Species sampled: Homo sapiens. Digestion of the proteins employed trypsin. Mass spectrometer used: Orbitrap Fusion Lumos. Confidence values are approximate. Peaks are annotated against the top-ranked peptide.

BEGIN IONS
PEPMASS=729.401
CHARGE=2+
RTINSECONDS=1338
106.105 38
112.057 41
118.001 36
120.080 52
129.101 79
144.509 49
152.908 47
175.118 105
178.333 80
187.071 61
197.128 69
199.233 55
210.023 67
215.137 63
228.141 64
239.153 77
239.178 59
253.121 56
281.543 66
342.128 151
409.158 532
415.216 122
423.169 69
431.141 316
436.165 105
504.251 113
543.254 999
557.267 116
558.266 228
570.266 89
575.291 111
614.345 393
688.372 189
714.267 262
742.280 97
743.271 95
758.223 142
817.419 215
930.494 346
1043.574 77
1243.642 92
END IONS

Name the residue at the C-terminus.
Arginine, written R.

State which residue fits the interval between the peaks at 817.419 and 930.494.
Observed difference: 113.075. Matching residue: leucine or isoleucine (L/I). Residue mass: 113.084.

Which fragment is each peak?
175.118 -> y1 +R | 504.251 -> y5 | 575.291 -> y6 +A | 688.372 -> y7 +L | 817.419 -> y8 +E | 930.494 -> y9 +L | 1043.574 -> y10 +I | 1243.642 -> y12 +AE | 215.137 -> b2 +LT | 415.216 -> b4 +AE | 557.267 -> y6-18 | 558.266 -> y6-17 | 197.128 -> b2-18

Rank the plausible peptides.
LTAEILELAGNASR [very high]

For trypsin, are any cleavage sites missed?
Missed sites: 0.

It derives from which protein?
Histone H2A type 1-A (H2AC1, Q96QV6), residues 59 to 72.

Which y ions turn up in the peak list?
y1, y5, y6, y7, y8, y9, y10 and y12.

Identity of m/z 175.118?
Ion: y1. m/z: 175.118. Corresponds to the last residue (R), charge 1+.